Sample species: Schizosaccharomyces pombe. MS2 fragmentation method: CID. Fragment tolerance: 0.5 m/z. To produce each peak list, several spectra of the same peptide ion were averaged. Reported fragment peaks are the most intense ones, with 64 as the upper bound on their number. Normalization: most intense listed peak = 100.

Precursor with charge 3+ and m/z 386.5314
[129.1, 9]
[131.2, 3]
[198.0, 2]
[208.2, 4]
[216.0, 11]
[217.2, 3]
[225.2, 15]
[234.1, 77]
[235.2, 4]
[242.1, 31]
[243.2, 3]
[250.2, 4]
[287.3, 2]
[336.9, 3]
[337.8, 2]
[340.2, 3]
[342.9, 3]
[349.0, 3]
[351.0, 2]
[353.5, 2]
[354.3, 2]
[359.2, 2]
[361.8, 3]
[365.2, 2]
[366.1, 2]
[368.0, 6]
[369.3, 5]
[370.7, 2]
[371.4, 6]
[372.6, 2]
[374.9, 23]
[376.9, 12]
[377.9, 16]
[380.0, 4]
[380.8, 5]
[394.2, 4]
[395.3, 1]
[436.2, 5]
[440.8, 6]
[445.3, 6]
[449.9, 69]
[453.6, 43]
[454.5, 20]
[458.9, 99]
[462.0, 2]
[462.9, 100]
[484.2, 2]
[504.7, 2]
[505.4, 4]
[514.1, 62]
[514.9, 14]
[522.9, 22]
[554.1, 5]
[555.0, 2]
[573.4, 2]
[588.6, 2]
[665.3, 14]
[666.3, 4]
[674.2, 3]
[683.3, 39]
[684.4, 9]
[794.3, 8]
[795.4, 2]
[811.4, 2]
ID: LQEITHSDSK (confident, 99%)
PTMs: none
Chemical formula: C48H80N14O19
Intensity explained: 59%
Bond coverage: 7 of 9
What each peak is:
* 129.1 = y1-H2O+
* 216.0 = y2-H2O+
* 225.2 = b2-NH3+
* 234.1 = y2+
* 242.1 = b2+
* 287.3 = y5++
* 361.8 = b6++
* 394.2 = y7++
* 436.2 = y4+
* 449.9 = y8-H2O++
* 453.6 = b8-H2O++
* 458.9 = y8++
* 462.9 = b8++
* 522.9 = y9++
* 674.2 = y6+